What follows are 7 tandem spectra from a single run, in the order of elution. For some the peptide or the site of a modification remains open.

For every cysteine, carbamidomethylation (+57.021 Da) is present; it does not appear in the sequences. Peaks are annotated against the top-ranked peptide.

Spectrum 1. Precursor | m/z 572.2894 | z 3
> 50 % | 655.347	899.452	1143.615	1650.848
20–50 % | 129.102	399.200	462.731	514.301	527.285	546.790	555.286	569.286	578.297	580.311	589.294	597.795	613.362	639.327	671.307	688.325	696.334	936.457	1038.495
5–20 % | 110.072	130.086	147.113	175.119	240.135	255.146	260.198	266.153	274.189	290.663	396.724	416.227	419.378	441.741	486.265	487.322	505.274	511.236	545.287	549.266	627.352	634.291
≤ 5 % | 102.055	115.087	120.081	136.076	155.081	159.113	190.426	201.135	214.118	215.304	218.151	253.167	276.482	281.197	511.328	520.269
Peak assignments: y1 at 147.11, y2 at 260.20, y5 at 578.30, b3 at 399.20, b4 at 527.29, b6 at 655.35, b9^2 at 462.73, b10 at 1038.50, b11^2 at 569.29, b12^2 at 597.80, b13^2 at 671.31, y1-H2O at 129.10, y1-NH3 at 130.09, y5-CH4SO at 514.30, y9-CH4SO at 899.45, b4-H2O^2 at 255.15, b5-H2O at 580.31, b5-H2O^2 at 290.66, b10-NH3^2 at 511.24, b12-NH3^2 at 589.29
Candidates:
- (+27.99)-RVDKAGPGDNVGM(+15.99)NIK	moderate
Precursor neutral mass: 1713.846 Da

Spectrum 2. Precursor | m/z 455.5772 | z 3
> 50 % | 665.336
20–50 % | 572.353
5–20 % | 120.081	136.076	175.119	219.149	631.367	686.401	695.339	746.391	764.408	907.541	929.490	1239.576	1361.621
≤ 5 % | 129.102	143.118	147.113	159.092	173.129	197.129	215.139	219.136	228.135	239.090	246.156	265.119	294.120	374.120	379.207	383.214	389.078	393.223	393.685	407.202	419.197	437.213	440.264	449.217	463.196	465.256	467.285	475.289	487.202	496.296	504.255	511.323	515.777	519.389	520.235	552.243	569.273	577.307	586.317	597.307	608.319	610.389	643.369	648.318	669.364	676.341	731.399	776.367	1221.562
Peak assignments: y1 at 175.12, y4 at 475.29, y5 at 572.35, y6 at 686.40, y8 at 929.49, y8^2 at 465.26, y9^2 at 515.78, y10^2 at 597.31, y6-NH3 at 669.36, a2 at 143.12, imm(Y) at 136.08, imm(W) at 159.09
Candidates:
- AVYTGWNPATKR as its M+1 isotope	very strong
Modified residues: none | Theoretical neutral mass: 1362.7044 Da | Protein: Hydroxyproline-rich cell wall protein (CHLRE_16g693500v5, A0A2K3CSG2) | Precursor neutral mass: 1363.710 Da (M+1 peak)

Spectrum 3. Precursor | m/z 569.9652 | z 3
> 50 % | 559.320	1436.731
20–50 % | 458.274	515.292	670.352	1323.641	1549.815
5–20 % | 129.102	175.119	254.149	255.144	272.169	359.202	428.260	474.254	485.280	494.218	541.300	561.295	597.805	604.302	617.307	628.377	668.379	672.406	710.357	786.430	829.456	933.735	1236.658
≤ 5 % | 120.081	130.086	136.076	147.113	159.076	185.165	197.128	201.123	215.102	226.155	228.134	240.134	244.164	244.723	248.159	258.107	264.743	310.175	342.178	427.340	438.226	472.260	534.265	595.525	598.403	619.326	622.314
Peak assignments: y1 at 175.12, y2 at 272.17, y3 at 359.20, y4 at 458.27, y5 at 559.32, y6 at 672.41, y10^2 at 597.81, y11 at 1323.64, y13 at 1549.82, b2 at 159.08, b13 at 1436.73, y2-NH3 at 255.14, y3-NH3 at 342.18, y5-H2O at 541.30, b3-H2O at 254.15, b11-NH3^2 at 617.31, b13-NH3^2 at 710.36, a3 at 244.16, internal TV at 201.12, internal NI at 228.13
Candidates:
- GTLLEKEENITVSPR and a sodium ion in place of a proton (+21.982 Da), position not fixed by the fragments	strong
Protein: Photosystem I reaction center subunit III, chloroplastic (PSAF, P12356) | Precursor neutral mass: 1706.874 Da

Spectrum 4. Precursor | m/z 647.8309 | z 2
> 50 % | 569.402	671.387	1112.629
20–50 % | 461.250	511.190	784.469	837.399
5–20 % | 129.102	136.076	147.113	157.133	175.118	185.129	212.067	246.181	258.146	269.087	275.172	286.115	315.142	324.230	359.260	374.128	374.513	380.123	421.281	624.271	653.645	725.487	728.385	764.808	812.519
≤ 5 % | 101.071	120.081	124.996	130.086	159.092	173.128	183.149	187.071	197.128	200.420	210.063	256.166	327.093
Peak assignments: y1 at 147.11, y2 at 275.17, y3 at 461.25, y5 at 671.39, y6 at 784.47, b3 at 286.12, b5 at 511.19, b6 at 624.27, y1-H2O at 129.10, y1-NH3 at 130.09, y2-NH3 at 258.15, b2-NH3 at 212.07, b3-NH3 at 269.09, b4-NH3 at 380.12, internal LPL at 324.23, imm(Q) at 101.07, imm(W) at 159.09
Candidates:
- NNGQ(-17.03)NLPLWQK	weak
- NNGQN(-17.03)LPLWQK	very weak
- N(-17.03)NGQNLPLWQK	very weak
- NN(-17.03)GQNLPLWQK	very weak
These differ only in where the modification sits.
Precursor neutral mass: 1293.647 Da

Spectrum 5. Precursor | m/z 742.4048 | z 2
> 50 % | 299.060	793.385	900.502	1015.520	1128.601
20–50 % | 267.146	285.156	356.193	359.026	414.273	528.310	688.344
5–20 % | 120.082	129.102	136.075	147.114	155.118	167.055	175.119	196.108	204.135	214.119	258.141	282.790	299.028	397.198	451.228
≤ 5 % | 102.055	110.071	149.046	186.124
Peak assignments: y1 at 147.11, y2 at 204.14, y4 at 414.27, y5 at 528.31, y6 at 688.34, y8 at 900.50, y9 at 1015.52, y10 at 1128.60, b2 at 214.12, b3 at 285.16, b4 at 356.19, y1-H2O at 129.10, b2-H2O at 196.11, b3-H2O at 267.15, a2 at 186.12
Candidates:
- (+27.99)-GKAAIDVICNPLGK	moderate
- GK(+27.99)AAIDVICNPLGK	very weak
These differ only in where the modification sits.
Protein: ADP,ATP carrier protein (CHLRE_08g358526v5, A8JID6) | Precursor neutral mass: 1482.795 Da

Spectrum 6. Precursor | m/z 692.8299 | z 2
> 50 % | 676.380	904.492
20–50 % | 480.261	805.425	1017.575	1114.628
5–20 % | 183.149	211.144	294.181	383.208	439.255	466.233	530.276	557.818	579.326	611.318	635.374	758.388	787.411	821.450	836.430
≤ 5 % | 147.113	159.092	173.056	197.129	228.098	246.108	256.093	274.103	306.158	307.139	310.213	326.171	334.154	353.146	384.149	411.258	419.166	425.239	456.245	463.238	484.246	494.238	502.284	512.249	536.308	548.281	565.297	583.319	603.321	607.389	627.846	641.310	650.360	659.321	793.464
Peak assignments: y1 at 147.11, y2 at 294.18, y3 at 480.26, y4 at 579.33, y5 at 650.36, y7 at 836.43, b2 at 173.06, b3 at 274.10, y3-NH3 at 463.24, b3-H2O at 256.09, b4-H2O at 384.15, a3 at 246.11, imm(W) at 159.09
Candidates:
- (+27.99)-SGTQFGEAVWFK	weak
Precursor neutral mass: 1383.645 Da

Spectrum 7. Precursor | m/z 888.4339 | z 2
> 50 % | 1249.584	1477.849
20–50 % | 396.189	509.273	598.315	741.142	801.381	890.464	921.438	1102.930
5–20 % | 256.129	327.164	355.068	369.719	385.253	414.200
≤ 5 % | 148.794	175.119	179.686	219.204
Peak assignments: y1 at 175.12, y8 at 921.44, y12 at 1249.58, b2 at 256.13, b3 at 327.16, b4 at 414.20, b6 at 598.32, b4-H2O at 396.19, b5-H2O at 509.27
Candidates:
- (+27.99)-VQASLAEGASLSDAWSR	weak
Precursor neutral mass: 1774.853 Da

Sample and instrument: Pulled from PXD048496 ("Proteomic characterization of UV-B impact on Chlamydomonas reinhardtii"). The biological source of the sample is Chlamydomonas reinhardtii. Digestion protease: trypsin. Mass spectrometer used: Q Exactive HF.